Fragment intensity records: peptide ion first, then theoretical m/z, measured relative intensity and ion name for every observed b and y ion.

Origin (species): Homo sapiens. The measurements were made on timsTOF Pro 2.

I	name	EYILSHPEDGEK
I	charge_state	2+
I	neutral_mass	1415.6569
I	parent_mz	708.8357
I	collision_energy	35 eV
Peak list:
'293.1132','75' "b2"
'333.1768','46' "y3"
'406.1973','53' "b3"
'448.2038','38' "y4"
'519.2813','18' "b4"
'577.2464','43' "y5"
'606.3134','40' "b5"
'674.2991','100' "y6"
'743.3723','16' "b6"
'811.3581','63' "y7"
'898.3901','22' "y8"
'1011.4742','34' "y9"
'1084.4945','43' "b9"
'1124.5582','54' "y10"
'1270.5586','19' "b11"

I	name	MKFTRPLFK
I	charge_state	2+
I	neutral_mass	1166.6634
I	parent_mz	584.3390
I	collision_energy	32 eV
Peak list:
'294.1812','57' "y2"
'407.2112','39' "b3"
'407.2653','9' "y3"
'504.3181','38' "y4"
'508.2588','8' "b4"
'660.4191','32' "y5"
'664.3599','70' "b5"
'761.4127','38' "b6"
'761.4669','39' "y6"
'874.4968','48' "b7"
'908.5353','100' "y7"
'1021.5652','26' "b8"
'1036.6302','8' "y8"

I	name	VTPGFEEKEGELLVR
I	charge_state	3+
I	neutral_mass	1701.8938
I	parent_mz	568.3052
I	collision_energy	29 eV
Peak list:
'500.3555','25' "y4"
'502.2660','100' "b5"
'601.3248','34' "y10^2"
'629.3981','50' "y5"
'674.8590','65' "y11^2"
'703.3698','60' "y12^2"
'751.8961','24' "y13^2"
'815.4622','42' "y7"
'943.5571','9' "y8"
'1072.5997','39' "y9"

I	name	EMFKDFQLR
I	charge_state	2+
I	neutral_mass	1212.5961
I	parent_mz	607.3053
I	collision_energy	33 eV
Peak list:
'261.0904','34' "b2"
'288.2030','10' "y2"
'416.2616','12' "y3"
'536.2537','10' "b4"
'563.3300','54' "y4"
'678.3569','100' "y5"
'806.4519','24' "y6"
'953.5203','17' "y7"

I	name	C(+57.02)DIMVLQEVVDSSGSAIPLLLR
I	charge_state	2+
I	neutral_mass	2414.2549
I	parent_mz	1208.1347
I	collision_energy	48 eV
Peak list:
'401.2871','74' "y3"
'611.4239','100' "y5"
'795.5451','14' "y7"
'939.5986','70' "y9"
'1026.6306','14' "y10"
'1228.6896','40' "y12"
'1327.7579','61' "y13"

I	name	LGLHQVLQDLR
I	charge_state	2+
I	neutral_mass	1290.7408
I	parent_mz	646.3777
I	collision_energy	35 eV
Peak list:
'175.1190','35' "y1"
'288.2030','53' "y2"
'403.2299','37' "y3"
'421.2558','63' "b4"
'531.2885','25' "y4"
'549.3143','50' "b5"
'644.3726','34' "y5"
'648.3828','45' "b6"
'743.4410','72' "y6"
'761.4669','15' "b7"
'871.4996','100' "y7"
'889.5254','7' "b8"
'1004.5524','45' "b9"
'1008.5585','29' "y8"
'1117.6365','39' "b10"

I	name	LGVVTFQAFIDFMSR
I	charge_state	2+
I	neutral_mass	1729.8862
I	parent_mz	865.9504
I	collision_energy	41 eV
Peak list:
'262.1510','22' "y2"
'270.1812','66' "b3"
'369.2496','44' "b4"
'393.1915','38' "y3"
'470.2973','41' "b5"
'540.2599','76' "y4"
'617.3657','52' "b6"
'655.2868','42' "y5"
'745.4243','35' "b7"
'768.3709','78' "y6"
'816.4614','29' "b8"
'915.4393','73' "y7"
'963.5298','35' "b9"
'986.4764','89' "y8"
'1076.6139','32' "b10"
'1114.5350','100' "y9"
'1191.6409','29' "b11"
'1261.6034','43' "y10"
'1362.6511','42' "y11"
'1461.7195','42' "y12"